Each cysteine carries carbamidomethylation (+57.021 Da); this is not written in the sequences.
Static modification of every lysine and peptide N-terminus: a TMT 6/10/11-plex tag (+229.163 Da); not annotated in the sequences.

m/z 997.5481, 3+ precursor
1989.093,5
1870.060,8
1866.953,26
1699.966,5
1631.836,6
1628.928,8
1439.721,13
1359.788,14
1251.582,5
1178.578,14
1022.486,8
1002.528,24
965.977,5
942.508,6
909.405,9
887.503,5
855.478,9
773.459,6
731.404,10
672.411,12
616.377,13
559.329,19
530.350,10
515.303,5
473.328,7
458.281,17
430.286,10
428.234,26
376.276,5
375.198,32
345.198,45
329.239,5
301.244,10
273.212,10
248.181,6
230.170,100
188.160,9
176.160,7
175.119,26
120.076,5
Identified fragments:
  175.119 y1
  230.170 intact tag
  345.198 b1
  375.198 y3
  430.286 a2
  458.281 b2
  559.329 b3
  672.411 b4
  773.459 b5
  887.503 b6
  909.405 y8
  1002.528 b7
  1022.486 y9
  1178.578 y11
  1359.788 b8
  1628.928 b11
  1631.836 y16
  1699.966 b12
  1870.060 b14
  1989.093 y17
Interpretation: DITLTNDKPATAIGVIGNFTDAER
Estimated probability: 0.99
Calculated mass: 2989.6126 Da
Error: +3.3 ppm
Matched intensity: 66%
Bond coverage: 16 of 23
Organism: Homo sapiens
Neutral mass: 2989.622 Da

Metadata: The sample analysed here came from Homo sapiens. Sample conditions: material: secretome (cell culture supernatant). Digestion protease: trypsin. Mass spectrometer used: Q Exactive.